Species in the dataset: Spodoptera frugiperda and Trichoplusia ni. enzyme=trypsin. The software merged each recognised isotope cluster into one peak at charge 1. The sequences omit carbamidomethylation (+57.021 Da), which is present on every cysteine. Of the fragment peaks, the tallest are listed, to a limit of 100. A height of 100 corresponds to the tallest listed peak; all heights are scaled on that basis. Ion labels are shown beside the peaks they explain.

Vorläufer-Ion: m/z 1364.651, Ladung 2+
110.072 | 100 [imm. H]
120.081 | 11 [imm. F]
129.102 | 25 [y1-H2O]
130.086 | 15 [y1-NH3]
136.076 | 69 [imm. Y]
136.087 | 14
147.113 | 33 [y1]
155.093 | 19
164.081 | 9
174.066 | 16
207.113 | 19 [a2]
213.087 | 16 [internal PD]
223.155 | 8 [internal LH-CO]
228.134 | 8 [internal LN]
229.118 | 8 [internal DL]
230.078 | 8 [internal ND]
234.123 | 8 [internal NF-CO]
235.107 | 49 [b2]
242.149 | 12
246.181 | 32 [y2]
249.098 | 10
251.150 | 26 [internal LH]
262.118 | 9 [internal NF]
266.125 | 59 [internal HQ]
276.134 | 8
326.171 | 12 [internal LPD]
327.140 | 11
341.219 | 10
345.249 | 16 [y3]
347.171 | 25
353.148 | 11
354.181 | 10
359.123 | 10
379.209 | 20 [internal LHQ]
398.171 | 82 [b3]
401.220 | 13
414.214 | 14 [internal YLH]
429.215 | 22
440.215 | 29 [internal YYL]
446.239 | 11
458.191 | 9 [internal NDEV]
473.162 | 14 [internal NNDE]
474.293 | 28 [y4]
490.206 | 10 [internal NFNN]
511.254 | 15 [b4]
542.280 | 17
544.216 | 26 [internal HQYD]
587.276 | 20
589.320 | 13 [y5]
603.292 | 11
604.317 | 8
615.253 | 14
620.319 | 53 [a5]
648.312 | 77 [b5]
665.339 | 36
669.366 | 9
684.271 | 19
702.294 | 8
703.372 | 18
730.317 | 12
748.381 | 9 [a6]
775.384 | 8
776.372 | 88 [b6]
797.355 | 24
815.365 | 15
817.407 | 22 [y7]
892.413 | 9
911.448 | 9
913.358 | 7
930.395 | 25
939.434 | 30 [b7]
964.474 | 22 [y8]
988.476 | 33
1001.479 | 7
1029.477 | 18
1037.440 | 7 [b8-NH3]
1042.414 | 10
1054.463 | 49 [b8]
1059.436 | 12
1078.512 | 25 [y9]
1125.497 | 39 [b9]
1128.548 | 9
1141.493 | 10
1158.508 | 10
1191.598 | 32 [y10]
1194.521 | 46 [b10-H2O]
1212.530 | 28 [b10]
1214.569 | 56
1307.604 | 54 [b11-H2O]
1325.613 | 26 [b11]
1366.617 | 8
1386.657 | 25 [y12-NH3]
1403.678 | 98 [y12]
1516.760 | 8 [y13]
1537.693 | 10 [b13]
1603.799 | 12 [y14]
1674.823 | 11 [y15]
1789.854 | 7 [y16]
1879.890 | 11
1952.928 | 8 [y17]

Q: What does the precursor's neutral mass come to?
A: Neutral mass: 2727.287 Da; formula: (m/z − 1.00728) × 2.

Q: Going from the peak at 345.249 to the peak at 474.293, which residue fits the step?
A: The step is 129.044; glutamate (E) has residue mass 129.043 and matches it.

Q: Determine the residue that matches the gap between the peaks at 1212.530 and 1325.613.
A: The peaks are 113.083 apart, matching leucine or isoleucine (L/I) with residue mass 113.084.

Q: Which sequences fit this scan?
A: AYYLHQYDASLPDLNFNNDEVVK
Confidence in the match: 99%